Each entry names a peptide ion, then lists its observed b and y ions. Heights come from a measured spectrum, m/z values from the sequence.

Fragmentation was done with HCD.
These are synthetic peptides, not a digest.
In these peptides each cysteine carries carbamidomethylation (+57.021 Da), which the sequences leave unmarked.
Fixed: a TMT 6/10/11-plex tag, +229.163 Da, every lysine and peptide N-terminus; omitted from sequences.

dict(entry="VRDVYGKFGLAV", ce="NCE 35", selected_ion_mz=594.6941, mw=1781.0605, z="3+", x=[118.086,189.123,243.174,300.687,329.239,638.893,727.422,740.937,797.479,832.998,920.577,1182.708], intensity=[27.3,54.5,9.1,100.0,9.1,18.2,9.1,72.7,54.5,18.2,18.2,18.2], label=["y1","y2","b2++","b3++","b1","b7++","y11++","b9++","b10++","b11++","y7","y9"])

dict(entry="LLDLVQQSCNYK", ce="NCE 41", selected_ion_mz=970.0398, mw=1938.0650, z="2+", x=[343.254,376.276,456.338,539.339,571.365,653.382,684.449,783.518,813.413,900.445,911.576,1028.503,1039.635,1156.562,1255.630,1368.714], intensity=[37.0,21.0,14.0,13.0,100.0,8.0,32.0,18.0,7.0,10.0,7.0,5.0,3.0,4.0,2.0,2.0], label=["b1","y1","b2","y2","b3","y3","b4","b5","y4","y5","b6","y6","b7","y7","y8","y9"])

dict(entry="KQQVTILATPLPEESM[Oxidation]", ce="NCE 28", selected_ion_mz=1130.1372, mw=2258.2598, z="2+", x=[166.053,253.085,382.128,587.428,608.223,670.937,715.487,721.307,721.461,769.987,818.360,826.529,843.545,919.408,939.577,942.614,990.445,1004.098,1043.661,1047.614,1103.529,1156.745,1269.829,1340.867,1441.914,1652.051], intensity=[3.0,3.0,4.0,3.0,100.0,17.0,2.0,2.0,37.0,1.0,45.0,26.0,3.0,14.0,5.0,8.0,3.0,8.0,6.0,6.0,3.0,15.0,16.0,21.0,33.0,15.0], label=["y1","y2","y3","b1","y5","b8++","b2","y6","b9++","b10++","y7","b11++","b3","y8","b13++","b4","y9","b14++","b5","b15++","y10","b6","b7","b8","b9","b11"])

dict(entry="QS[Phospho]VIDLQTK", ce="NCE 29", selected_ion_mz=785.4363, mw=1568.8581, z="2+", x=[358.229,376.276,477.323,525.227,605.382,624.296,718.466,737.380,833.493,852.407,946.577,965.491,1045.646,1093.549,1212.644], intensity=[56.0,39.0,32.0,13.0,24.0,4.0,100.0,23.0,39.0,24.0,35.0,7.0,32.0,5.0,5.0], label=["b1","y1","y2","b2","y3","b3","y4","b4","y5","b5","y6","b6","y7","b7","y8"])

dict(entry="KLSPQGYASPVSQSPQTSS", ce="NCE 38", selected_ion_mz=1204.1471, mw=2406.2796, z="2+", x=[106.050,193.082,294.130,422.188,519.241,587.428,606.273,695.908,700.512,744.435,787.544,793.969,837.485,884.597,901.514,945.030,1012.656,1017.485,1069.677,1232.740,1303.777,1390.809,1586.931,1673.963,1802.021], intensity=[1.0,8.0,5.0,10.0,95.0,100.0,20.0,90.0,57.0,3.0,85.0,21.0,11.0,2.0,3.0,3.0,25.0,3.0,20.0,36.0,36.0,38.0,8.0,3.0,2.0], label=["y1","y2","y3","y4","y5","b1","y6","b9++","b2","b10++","b3","b11++","b12++","b4","b13++","b14++","b5","y10","b6","b7","b8","b9","b11","b12","b13"])

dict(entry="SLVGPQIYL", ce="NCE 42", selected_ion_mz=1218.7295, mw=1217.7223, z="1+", x=[295.165,317.202,430.286,529.355,586.376,683.429,811.488], intensity=[2.0,100.0,80.0,28.0,18.0,1.0,6.0], label=["y2","b1","b2","b3","b4","b5","b6"])

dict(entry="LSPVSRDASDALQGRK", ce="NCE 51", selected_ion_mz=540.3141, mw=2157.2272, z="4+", x=[295.203,343.254,359.232,376.276,415.774,430.286,435.274,451.293,492.787,508.806,528.306,552.322,571.822,587.841,589.398,626.407,629.335,645.354,664.854,717.457,901.578,1257.664], intensity=[2.0,42.0,3.0,33.0,2.0,100.0,4.0,19.0,9.0,2.0,4.0,3.0,4.0,5.0,1.0,15.0,49.0,3.0,4.0,2.0,2.0,3.0], label=["y3++","b1","y4++","y1","y5++","b2","b6++","y6++","b7++","y7++","b8++","y8++","b9++","y9++","y3","b4","b10++","y10++","b11++","y4","y6","b10"])

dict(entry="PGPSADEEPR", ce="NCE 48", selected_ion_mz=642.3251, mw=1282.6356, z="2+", x=[175.119,272.172,327.223,384.244,401.214,530.257,568.329,639.366,645.284,716.321,754.393,883.436,900.406,957.427,1012.478], intensity=[35.0,100.0,1.0,11.0,6.0,20.0,6.0,4.0,2.0,1.0,23.0,6.0,2.0,2.0,2.0], label=["y1","y2","b1","b2","y3","y4","b4","b5","y5","y6","b6","b7","y8","y9","b8"])

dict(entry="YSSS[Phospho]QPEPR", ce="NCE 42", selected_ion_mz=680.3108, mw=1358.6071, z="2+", x=[175.119,272.172,393.234,480.266,498.267,567.298,626.326], intensity=[21.0,100.0,14.0,13.0,11.0,4.0,5.0], label=["y1","y2","b1","b2","y4","b3","y5"])

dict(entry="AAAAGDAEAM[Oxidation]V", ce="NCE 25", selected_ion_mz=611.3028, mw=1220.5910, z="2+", x=[265.122,301.207,336.159,372.244,443.282,465.201,514.319,536.238,571.340,686.367,757.404,886.447,957.484,1104.519], intensity=[100.0,1.4,41.7,2.8,8.3,4.2,12.5,2.8,5.6,37.5,37.5,86.1,88.9,4.2], label=["y2","b1","y3","b2","b3","y4","b4","y5","b5","b6","b7","b8","b9","b10"])

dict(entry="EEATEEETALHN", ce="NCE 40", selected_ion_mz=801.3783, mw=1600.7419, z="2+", x=[133.061,270.120,359.213,383.204,454.241,488.255,555.289,559.292,660.340,789.383,918.425,1047.468,1148.516,1219.553,1332.637], intensity=[4.0,100.0,32.0,9.0,3.0,47.0,2.0,48.0,48.0,78.0,62.0,44.0,27.0,14.0,2.0], label=["y1","y2","b1","y3","y4","b2","y5","b3","b4","b5","b6","b7","b8","b9","b10"])